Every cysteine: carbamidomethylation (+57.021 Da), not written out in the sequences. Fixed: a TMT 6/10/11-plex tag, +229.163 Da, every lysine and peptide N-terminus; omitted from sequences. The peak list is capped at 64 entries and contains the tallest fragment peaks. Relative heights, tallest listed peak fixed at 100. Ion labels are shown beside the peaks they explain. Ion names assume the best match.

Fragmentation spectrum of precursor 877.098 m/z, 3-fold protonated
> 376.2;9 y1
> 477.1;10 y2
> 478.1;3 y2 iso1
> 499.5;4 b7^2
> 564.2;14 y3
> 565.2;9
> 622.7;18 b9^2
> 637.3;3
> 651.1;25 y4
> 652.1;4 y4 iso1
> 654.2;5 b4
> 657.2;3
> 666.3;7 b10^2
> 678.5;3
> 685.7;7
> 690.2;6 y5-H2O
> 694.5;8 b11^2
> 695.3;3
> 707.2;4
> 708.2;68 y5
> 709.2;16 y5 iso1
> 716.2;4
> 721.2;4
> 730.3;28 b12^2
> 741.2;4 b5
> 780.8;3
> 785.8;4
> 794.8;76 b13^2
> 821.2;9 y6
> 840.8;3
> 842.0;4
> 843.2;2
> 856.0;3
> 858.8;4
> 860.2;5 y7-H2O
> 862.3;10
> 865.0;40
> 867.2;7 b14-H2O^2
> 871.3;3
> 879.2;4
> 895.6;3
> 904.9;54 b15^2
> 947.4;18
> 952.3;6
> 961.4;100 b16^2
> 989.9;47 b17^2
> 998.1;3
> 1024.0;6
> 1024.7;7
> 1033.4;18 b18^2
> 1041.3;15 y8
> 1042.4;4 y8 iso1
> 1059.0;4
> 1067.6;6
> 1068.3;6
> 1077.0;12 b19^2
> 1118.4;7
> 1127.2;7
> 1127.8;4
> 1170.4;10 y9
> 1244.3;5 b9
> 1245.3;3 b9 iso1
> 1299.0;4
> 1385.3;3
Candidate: VSTHSQEMDSGAEYGIGSSTK (0.99)
Elemental formula: C104[13C]8H179N27[15N]2O41S | Calculated mass: 2628.2743 Da | Explained intensity: 75% | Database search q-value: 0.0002 | From protein: Traf2 and NCK-interacting protein kinase (Tnik, P83510) | Protein positions: 913-933

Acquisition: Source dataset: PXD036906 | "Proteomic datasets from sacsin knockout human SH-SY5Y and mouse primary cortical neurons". The biological source of the sample is Mus musculus. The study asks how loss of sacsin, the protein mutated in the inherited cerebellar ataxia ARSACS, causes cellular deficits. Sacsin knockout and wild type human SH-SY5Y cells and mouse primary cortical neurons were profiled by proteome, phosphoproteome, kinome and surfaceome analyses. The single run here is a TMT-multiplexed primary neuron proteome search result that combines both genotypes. The peptides result from digestion with trypsin. Fragmentation by CID. Low-resolution MS/MS; allow 0.5 m/z on fragment masses.